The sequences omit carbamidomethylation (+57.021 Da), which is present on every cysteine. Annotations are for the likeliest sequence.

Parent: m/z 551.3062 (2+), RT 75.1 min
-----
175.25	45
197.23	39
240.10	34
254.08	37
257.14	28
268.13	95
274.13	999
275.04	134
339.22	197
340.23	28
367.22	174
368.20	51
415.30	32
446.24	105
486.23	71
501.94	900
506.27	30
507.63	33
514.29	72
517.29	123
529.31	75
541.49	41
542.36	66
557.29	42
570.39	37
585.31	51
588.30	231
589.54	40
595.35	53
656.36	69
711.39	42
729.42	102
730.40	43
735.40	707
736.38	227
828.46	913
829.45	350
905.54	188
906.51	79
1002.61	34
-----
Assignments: 175.25 (y1 +R) | 274.13 (y2 +V) | 446.24 (y4 +GD) | 517.29 (y5 +A) | 588.30 (y6 +A) | 735.40 (y7 +F) | 905.54 (y9 +GI) | 1002.61 (y10 +P) | 501.94 (y10²⁺) | 197.23 (b2 +VP) | 254.08 (b3 +G) | 367.22 (b4 +I) | 514.29 (b5 +F) | 585.31 (b6 +A) | 656.36 (b7 +A) | 828.46 (b9 +GD) | 257.14 (y2-NH3) | 570.39 (y6-H2O) | 339.22 (a4) | 486.23 (a5) | 557.29 (a6) | 542.36 (p-H2O²⁺) | 736.38 (y7 M+1) | 829.45 (b9 M+1) | 906.51 (y9 M+1)
Best match: VPGIFAAGDVR (secure)
PTMs: none
Precursor error: +0.0 ppm
Share of listed intensity explained: 87%
Measured neutral mass: 1100.598 Da
Stretches of unproven order: G8-D9

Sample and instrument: organism=Thermaerobacillus caldiproteolyticus. Experimental condition: strain: 1A02591; material: culture supernatant (secretome); medium: casein medium (0.3% casein, 0.2% yeast extract, artificial seawater, pH 7.5); time: 12 h growth at 55°C; extract: TCA/acetone precipitated proteins, trypsin digest; genome: JAEILW000000000. The protease used was trypsin. The mass spectrometer used was LTQ Orbitrap Elite, with CID as the fragmentation method. Low-resolution MS/MS; allow 0.5 m/z on fragment masses.